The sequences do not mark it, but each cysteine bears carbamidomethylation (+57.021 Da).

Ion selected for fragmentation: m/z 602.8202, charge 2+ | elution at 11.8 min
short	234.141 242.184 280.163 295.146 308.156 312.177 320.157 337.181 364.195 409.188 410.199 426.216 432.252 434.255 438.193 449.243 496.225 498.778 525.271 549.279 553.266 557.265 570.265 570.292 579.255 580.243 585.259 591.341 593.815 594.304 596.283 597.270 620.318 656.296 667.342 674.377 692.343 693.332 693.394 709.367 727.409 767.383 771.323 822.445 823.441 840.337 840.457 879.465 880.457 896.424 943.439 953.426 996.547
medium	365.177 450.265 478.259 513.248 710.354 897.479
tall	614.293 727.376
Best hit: (-18.01)-EPVGILTSNHR
Reliability: 75%
Other candidates: another sequence or form, 25%
Observed mass: 1203.626 Da
Peak annotations: [(280.163, "a3"), (295.146, "y2-NH3"), (308.156, "b3"), (312.177, "y2"), (337.181, "a4"), (364.195, "y6++"), (365.177, "b4"), (409.188, "y3-NH3"), (426.216, "y3"), (449.243, "y8++"), (450.265, "a5"), (478.259, "b5"), (496.225, "y4-NH3"), (498.778, "y9++"), (513.248, "y4"), (591.341, "b6"), (593.815, "p-H2O++"), (594.304, "p-NH3++"), (596.283, "y5-H2O"), (597.270, "y5-NH3"), (614.293, "y5"), (674.377, "b7-H2O"), (709.367, "y6-H2O"), (710.354, "y6-NH3"), (727.376, "y6"), (822.445, "y7-H2O"), (823.441, "y7-NH3"), (840.457, "y7"), (879.465, "y8-H2O"), (880.457, "y8-NH3"), (897.479, "y8"), (996.547, "y9")]

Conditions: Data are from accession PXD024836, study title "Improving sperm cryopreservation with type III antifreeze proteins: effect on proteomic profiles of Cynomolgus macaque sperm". Conditions of this sample: organism: Macaca fascicularis; material: sperm. Protein cleavage by trypsin. The experiment used timsTOF Pro as its mass spectrometer.